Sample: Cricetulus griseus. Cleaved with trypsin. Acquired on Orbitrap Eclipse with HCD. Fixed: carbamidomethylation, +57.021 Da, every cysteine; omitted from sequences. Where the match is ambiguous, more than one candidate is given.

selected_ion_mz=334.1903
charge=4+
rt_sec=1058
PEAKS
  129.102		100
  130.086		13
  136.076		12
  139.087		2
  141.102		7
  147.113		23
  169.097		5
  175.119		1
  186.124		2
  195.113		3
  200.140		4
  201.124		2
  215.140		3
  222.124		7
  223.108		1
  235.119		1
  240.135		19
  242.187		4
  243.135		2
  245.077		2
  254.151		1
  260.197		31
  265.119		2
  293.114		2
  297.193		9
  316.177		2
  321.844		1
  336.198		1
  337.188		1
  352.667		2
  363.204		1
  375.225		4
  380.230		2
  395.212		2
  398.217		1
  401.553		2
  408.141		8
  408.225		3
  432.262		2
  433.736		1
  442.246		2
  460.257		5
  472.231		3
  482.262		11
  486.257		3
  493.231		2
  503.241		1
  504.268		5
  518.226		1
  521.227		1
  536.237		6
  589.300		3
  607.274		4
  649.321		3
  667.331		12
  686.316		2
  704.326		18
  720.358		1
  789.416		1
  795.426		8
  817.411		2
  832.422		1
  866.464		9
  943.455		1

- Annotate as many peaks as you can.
  147.113 = y1 +K | 260.197 = y2 +I | 375.225 = y3 +D | 504.268 = y4 +E | 667.331 = y5 +Y | 795.426 = y6 +K | 398.217 = y6^2 | 866.464 = y7 +A | 433.736 = y7^2 | 482.262 = y8^2 +P | 321.844 = y8^3 | 243.135 = b2 +LE | 129.102 = y1-18 | 130.086 = y1-17 | 242.187 = y2-18 | 486.257 = y4-18 | 649.321 = y5-18 | 215.140 = a2 | 297.193 = KPA internal | 363.204 = AKY internal | 408.141 = YED internal | 460.257 = PAKY internal | 521.227 = YEDI internal | 536.237 = KYED internal | 589.300 = PAKYE internal | 704.326 = PAKYED internal | 136.076 = immonium Y

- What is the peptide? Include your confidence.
  LEKPAKYEDIK [very strong, 99%]

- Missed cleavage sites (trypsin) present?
  1 in total, after K6.

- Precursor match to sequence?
  m/z (calc) = 334.1895; error = +2.4 ppm.

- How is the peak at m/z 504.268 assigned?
  m/z 504.268, ion y4, the last 4 residues (EDIK), charge 1+.